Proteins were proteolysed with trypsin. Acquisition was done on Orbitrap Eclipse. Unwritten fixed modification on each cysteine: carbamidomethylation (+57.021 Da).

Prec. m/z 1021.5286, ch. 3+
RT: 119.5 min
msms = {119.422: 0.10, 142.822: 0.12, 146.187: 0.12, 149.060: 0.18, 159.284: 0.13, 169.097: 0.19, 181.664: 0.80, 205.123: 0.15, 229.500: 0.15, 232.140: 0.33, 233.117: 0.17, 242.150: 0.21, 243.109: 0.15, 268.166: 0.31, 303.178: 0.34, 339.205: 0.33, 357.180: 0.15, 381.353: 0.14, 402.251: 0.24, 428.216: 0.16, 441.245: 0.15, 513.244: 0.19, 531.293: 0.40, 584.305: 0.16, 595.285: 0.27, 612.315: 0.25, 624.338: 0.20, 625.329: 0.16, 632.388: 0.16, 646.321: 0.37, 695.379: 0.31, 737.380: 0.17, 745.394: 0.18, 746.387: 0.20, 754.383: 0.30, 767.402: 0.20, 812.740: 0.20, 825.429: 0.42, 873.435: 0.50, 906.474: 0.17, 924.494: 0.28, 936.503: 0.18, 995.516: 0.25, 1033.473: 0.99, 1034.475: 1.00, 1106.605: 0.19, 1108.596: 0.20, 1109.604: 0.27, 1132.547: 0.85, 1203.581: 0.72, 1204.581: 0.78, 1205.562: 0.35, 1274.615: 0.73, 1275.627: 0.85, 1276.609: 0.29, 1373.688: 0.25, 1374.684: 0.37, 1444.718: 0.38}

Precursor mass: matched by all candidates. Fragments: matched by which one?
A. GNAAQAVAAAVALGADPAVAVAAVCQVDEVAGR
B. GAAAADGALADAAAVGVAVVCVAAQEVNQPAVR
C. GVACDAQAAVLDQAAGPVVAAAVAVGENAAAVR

Best fit: A

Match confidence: 99%
Identified fragments: {"y2": 232.140, "y3": 303.178, "y4": 402.251, "y5": 531.293, "y6": 646.321, "y7": 745.394, "y8": 873.435, "y9": 1033.473, "y10": 1132.547, "y11": 1203.581, "y12": 1274.615, "y13": 1373.688, "y14": 1444.718, "b3": 243.109, "b6": 513.244, "b7": 612.315, "b9": 754.383, "b10": 825.429, "b11": 924.494, "b12": 995.516, "b13": 1108.596, "y8-18^2+": 428.216, "b7-17": 595.285, "b11-18": 906.474, "int(PA)": 169.097, "int(AVA)": 242.150, "int(PAV)": 268.166, "int(PAVA)": 339.205, "int(LGAD)": 357.180, "y9 isotope": 1034.475, "b13 isotope": 1109.604, "y11 isotope": 1204.581, "y12 isotope": 1275.627, "y13 isotope": 1374.684}